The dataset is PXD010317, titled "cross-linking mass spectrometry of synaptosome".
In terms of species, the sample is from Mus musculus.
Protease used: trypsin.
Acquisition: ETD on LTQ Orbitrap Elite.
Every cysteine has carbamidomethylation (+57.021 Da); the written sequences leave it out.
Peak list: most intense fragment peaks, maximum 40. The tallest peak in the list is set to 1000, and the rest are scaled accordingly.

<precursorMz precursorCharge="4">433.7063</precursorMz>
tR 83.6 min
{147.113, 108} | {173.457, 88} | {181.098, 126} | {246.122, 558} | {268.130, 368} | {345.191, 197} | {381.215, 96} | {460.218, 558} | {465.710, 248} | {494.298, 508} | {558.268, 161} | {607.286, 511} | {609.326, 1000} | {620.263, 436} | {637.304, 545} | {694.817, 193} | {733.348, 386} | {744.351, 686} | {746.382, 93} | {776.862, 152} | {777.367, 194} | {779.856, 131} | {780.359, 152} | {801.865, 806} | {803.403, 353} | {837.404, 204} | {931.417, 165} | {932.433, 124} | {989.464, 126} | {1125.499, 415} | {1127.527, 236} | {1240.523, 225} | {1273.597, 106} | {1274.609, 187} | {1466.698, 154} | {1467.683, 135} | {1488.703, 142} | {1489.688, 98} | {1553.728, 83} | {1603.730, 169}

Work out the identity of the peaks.
609.326 [c(5)+]; 801.865 [c(14)++]; 744.351 [z(6)+]; 246.122 [z(2)+]; 460.218 [z(4)+]; 637.304 [c(11)++]; 607.286 [z(5)+]; 494.298 [c(4)+]; 620.263 [z(11)++]; 1125.499 [z(10)+H+]; 733.348 [z(13)++]; 268.130 [c(2)+]; 803.403 [c(7)+]; 465.710 [z(8)++]; 1240.523 [z(11)+H+]; 345.191 [z(3)+]; 777.367 [z(14)++ 13C]; 694.817 [c(12)++]; 931.417 [z(8)+H+]; 1466.698 [z(13)+H+]; 776.862 [z(14)++]; 989.464 [c(9)+]; 181.098 [c(1)+]; 147.113 [y(1)+]; 1273.597 [c(11)+]; 381.215 [c(3)+]; 746.382 [c(6)+]; 1553.728 [z(14)+H+]

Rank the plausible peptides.
* YSLLDHGEGHFDVDK, probability 99%

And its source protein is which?
FAT atypical cadherin 1 (Fat1, A0A1L1SQU7), residues 965 to 979.

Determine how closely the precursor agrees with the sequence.
Computed m/z 433.7048, giving +3.5 ppm error.